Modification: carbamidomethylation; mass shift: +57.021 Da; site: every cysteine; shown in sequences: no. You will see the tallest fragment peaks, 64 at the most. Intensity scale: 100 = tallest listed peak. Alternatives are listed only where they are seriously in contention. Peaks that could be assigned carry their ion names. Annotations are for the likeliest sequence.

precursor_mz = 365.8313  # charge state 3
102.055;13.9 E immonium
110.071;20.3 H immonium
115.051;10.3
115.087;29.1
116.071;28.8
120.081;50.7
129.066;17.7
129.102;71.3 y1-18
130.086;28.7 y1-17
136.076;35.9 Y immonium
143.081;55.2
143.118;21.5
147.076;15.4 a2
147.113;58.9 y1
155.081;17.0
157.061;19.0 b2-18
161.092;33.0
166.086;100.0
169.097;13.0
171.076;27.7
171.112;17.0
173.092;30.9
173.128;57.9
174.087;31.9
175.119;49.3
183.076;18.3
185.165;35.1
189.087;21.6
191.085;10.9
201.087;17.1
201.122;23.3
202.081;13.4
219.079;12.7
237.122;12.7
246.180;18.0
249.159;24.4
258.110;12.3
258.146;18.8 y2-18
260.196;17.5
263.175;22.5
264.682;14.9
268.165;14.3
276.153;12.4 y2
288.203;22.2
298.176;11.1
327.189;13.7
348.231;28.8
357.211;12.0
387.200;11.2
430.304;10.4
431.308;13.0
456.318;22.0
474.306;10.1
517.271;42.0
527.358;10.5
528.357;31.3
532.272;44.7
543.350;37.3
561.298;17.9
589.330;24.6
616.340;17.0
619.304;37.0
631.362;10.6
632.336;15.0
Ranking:
1) SSMVHYDEK - 90%
Mods: none; Elemental formula: C46H70N12O17S; Matched intensity: 18%; Cleavages seen: 2 of 8; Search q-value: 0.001; Residues whose order the peaks leave open: S1-D7

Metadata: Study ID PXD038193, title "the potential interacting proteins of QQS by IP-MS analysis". The sample is from Arabidopsis thaliana. Conditions of this sample: material: anthers; time: flower stage 12-15; genotype: QQS overexpression (35S:QQS-Flag); extract: anti-FLAG immunoprecipitation. Peptides were produced with trypsin as the protease. Acquisition details: instrument LTQ, fragmentation HCD.